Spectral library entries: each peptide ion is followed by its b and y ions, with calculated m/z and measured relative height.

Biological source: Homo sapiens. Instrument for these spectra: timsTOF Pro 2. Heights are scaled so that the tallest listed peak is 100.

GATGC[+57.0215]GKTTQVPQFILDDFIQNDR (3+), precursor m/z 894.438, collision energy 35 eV
```
290.146 [33] = y2
404.189 [40] = y3
447.166 [25] = b5
481.722 [41] = b10++
531.256 [61] = b11++
532.247 [67] = y4
568.273 [43] = y9++
579.782 [34] = b12++
624.815 [23] = y10++
632.282 [31] = b7
643.812 [41] = b13++
645.331 [41] = y5
717.346 [41] = b14++
733.330 [11] = b8
773.888 [41] = b15++
792.400 [22] = y6
810.904 [54] = y13++
830.430 [44] = b16++
834.377 [43] = b9
860.439 [24] = y14++
887.943 [20] = b17++
907.427 [50] = y7
945.457 [16] = b18++
962.436 [19] = b10
1022.454 [27] = y8
1061.504 [100] = b11
1075.533 [28] = b20++
1089.563 [8] = y18++
1118.074 [9] = y19++
1135.538 [30] = y9
1158.557 [8] = b12
1198.089 [20] = y20++
1226.600 [34] = y21++
1248.622 [33] = y10
1286.616 [17] = b13
1395.690 [9] = y11
1620.802 [36] = y13
```

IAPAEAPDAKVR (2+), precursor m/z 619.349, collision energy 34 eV
```
650.351 [75] = b7
685.399 [100] = y6
756.436 [88] = y7
956.516 [89] = y9
1124.606 [18] = y11
```

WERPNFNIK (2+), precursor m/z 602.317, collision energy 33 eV
```
316.129 [59] = b2
374.240 [94] = y3
472.230 [70] = b3
683.326 [86] = b5
732.404 [70] = y6
830.394 [100] = b6
944.437 [36] = b7
1057.521 [63] = b8
```

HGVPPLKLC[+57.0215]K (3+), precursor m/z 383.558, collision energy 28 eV
```
294.156 [25] = b3
307.143 [100] = y2
391.209 [29] = b4
548.323 [35] = y4
758.459 [9] = y6
```

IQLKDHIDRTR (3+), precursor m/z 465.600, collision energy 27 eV
```
276.167 [41] = y2
399.222 [43] = y6++
520.783 [45] = y8++
577.325 [22] = y9++
598.356 [100] = b5
660.379 [20] = y5
797.438 [82] = y6
```

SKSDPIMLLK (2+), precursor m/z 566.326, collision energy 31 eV
```
216.134 [67] = b2
260.197 [40] = y2
303.166 [79] = b3
373.281 [80] = y3
418.193 [60] = b4
504.321 [78] = y4
515.246 [12] = b5
617.405 [19] = y5
628.330 [46] = b6
714.458 [65] = y6
759.371 [58] = b7
829.485 [58] = y7
872.455 [14] = b8
916.517 [100] = y8
```

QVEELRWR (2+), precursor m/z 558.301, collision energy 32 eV
```
357.177 [37] = b3
361.198 [100] = y2
630.383 [50] = y4
755.405 [57] = b6
759.426 [65] = y5
888.469 [39] = y6
941.484 [59] = b7
```

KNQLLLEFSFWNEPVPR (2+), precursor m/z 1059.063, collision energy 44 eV
```
468.293 [58] = y4
597.336 [23] = y5
597.372 [100] = b5
710.456 [58] = b6
839.499 [95] = b7
897.458 [47] = y7
986.567 [47] = b8
1278.627 [23] = y10
```

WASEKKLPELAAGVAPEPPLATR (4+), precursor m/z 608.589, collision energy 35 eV
```
279.174 [29] = y5++
347.204 [27] = y3
460.288 [72] = y4
474.198 [31] = b4
535.287 [36] = b9++
557.341 [100] = y5
627.348 [13] = b11++
654.393 [87] = y6
730.388 [50] = b6
940.525 [17] = b8
```

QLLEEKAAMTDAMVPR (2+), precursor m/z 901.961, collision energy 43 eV
```
272.172 [64] = y2
371.240 [82] = y3
484.277 [60] = b4
573.318 [64] = y5
613.319 [100] = b5
741.414 [42] = b6
812.451 [60] = b7
883.488 [96] = b8
991.470 [47] = y9
1062.507 [38] = y10
1190.602 [20] = y11
1230.604 [76] = b11
1319.645 [44] = y12
1448.687 [18] = y13
```

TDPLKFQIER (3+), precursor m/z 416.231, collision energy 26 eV
```
304.162 [43] = y2
410.737 [100] = y6++
417.246 [37] = y3
545.304 [20] = y4
692.373 [69] = y5
820.468 [46] = y6
933.552 [69] = y7
```

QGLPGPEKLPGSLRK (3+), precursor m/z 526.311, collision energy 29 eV
```
329.206 [53] = y6++
385.748 [39] = y7++
449.795 [33] = y8++
503.330 [9] = y4
560.352 [41] = y5
562.843 [60] = y10++
639.880 [25] = y12++
657.404 [100] = y6
696.422 [19] = y13++
898.583 [8] = y8
920.520 [9] = b9
```

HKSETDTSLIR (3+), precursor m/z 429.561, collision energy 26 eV
```
266.161 [38] = b2
288.203 [35] = y2
349.659 [31] = b6++
401.287 [29] = y3
443.699 [6] = b8++
482.236 [21] = b4
488.319 [100] = y4
500.241 [20] = b9++
511.262 [12] = y9++
583.283 [39] = b5
589.367 [43] = y5
698.310 [6] = b6
704.394 [26] = y6
```

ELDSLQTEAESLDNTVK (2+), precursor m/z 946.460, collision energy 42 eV
```
347.229 [33] = y3
358.161 [35] = b3
445.193 [65] = b4
461.272 [65] = y4
558.277 [62] = b5
576.299 [57] = y5
686.336 [100] = b6
689.383 [58] = y6
776.415 [70] = y7
787.383 [57] = b7
905.457 [16] = y8
916.426 [62] = b8
976.495 [65] = y9
987.463 [63] = b9
1105.537 [84] = y10
1116.505 [12] = b10
1203.538 [46] = b11
1206.585 [59] = y11
1316.622 [67] = b12
1334.643 [74] = y12
1431.649 [25] = b13
1447.728 [31] = y13
```